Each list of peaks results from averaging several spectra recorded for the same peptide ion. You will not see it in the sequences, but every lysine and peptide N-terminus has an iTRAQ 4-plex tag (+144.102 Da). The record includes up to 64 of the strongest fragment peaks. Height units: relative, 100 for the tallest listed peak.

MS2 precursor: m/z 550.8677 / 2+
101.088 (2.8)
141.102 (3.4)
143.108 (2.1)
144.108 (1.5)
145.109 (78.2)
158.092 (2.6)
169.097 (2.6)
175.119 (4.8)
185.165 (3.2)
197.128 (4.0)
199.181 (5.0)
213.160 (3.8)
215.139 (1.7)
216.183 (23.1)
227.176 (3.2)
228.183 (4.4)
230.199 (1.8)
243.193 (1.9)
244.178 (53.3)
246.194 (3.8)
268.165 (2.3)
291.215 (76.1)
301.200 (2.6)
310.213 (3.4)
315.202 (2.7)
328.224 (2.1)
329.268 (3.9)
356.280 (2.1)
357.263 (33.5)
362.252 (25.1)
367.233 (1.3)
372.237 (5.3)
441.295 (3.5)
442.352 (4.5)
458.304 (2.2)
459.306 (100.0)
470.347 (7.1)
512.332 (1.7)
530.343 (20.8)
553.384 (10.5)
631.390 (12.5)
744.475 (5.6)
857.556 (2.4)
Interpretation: VIITAPAK
Confidence: very strong, 99%
Modified residues: only the fixed ones
Calculated monoisotopic mass: 1099.7209 Da
Protein match: Glyceraldehyde-3-phosphate dehydrogenase GAPB, chloroplastic (GAPB, P25857)
Position in protein: 199-206
Order not fixed by the main ion series: none
Annotated peaks:
101.088 (2.8) unknown
141.102 (3.4) int. AP-CO
143.108 (2.1) unknown
144.108 (1.5) unknown
145.109 (78.2) tag ion
158.092 (2.6) unknown
169.097 (2.6) int. AP
175.119 (4.8) unknown
185.165 (3.2) unknown
197.128 (4.0) int. IT-H2O
199.181 (5.0) int. II-CO
213.160 (3.8) unknown
215.139 (1.7) int. IT
216.183 (23.1) a1
227.176 (3.2) int. II
228.183 (4.4) unknown
230.199 (1.8) unknown
243.193 (1.9) unknown
244.178 (53.3) b1
246.194 (3.8) unknown
268.165 (2.3) unknown
291.215 (76.1) y1
301.200 (2.6) unknown
310.213 (3.4) int. IIT-H2O
315.202 (2.7) unknown
328.224 (2.1) int. IIT
329.268 (3.9) a2
356.280 (2.1) unknown
357.263 (33.5) b2
362.252 (25.1) y2
367.233 (1.3) unknown
372.237 (5.3) unknown
441.295 (3.5) y3-H2O
442.352 (4.5) a3
458.304 (2.2) unknown
459.306 (100.0) y3
470.347 (7.1) b3
512.332 (1.7) y4-H2O
530.343 (20.8) y4
553.384 (10.5) b4-H2O
631.390 (12.5) y5
744.475 (5.6) y6
857.556 (2.4) y7

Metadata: The material is from Arabidopsis thaliana. Fragmented using HCD.